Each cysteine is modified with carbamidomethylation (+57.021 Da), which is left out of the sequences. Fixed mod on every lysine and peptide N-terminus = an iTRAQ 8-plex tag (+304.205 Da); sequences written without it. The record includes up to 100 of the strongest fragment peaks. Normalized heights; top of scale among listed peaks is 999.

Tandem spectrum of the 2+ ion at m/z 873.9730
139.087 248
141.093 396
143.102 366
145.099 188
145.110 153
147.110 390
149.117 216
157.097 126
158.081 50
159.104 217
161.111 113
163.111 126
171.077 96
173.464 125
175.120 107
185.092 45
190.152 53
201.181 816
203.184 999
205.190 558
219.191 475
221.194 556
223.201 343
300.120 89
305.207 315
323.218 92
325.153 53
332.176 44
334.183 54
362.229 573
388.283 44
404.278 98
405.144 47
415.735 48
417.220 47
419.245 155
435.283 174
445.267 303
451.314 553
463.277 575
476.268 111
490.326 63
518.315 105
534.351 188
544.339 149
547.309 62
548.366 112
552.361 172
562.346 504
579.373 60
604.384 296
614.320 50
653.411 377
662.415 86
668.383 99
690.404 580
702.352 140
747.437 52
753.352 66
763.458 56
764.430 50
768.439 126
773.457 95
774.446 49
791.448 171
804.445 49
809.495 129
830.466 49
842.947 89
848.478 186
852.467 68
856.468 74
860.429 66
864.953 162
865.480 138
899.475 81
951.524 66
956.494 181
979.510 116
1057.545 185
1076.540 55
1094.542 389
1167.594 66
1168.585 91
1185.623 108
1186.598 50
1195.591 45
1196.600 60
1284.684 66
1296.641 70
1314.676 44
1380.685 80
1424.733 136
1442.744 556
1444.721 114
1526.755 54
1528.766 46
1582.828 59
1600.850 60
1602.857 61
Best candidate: GTVQTGMDTTK
How sure: almost certain
Modified residues: only the fixed ones
Calculated monoisotopic mass: 1745.9443 Da
Precursor mass error: -7.4 ppm
Share of listed intensity explained: 37%
Bond coverage: 10 of 10
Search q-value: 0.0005
Order not fixed by the main ion series: none
Ions assigned:
b1 362.229
TGMD internal 405.144
a2 435.283
b2-H2O 445.267
y1 451.314
b2 463.277
a3 534.351
b3-H2O 544.339
y2 552.361
b3 562.346
y3 653.411
b4 690.404
a5 763.458
y4 768.439
b5-H2O 773.457
b5 791.448
b6-H2O 830.466
b6 848.478
prec-H2O^2 864.953
y5 899.475
a7 951.524
y6 956.494
b7 979.510
y7 1057.545
b8-H2O 1076.540
b8 1094.542
y8-H2O 1167.594
y8-NH3 1168.585
y8 1185.623
b9 1195.591
b9+i 1196.600
y9 1284.684
b10 1296.641

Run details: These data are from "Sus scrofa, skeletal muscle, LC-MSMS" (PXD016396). Biological source: Sus scrofa domesticus. Protease used: trypsin. Acquisition details: instrument Orbitrap Fusion, fragmentation HCD.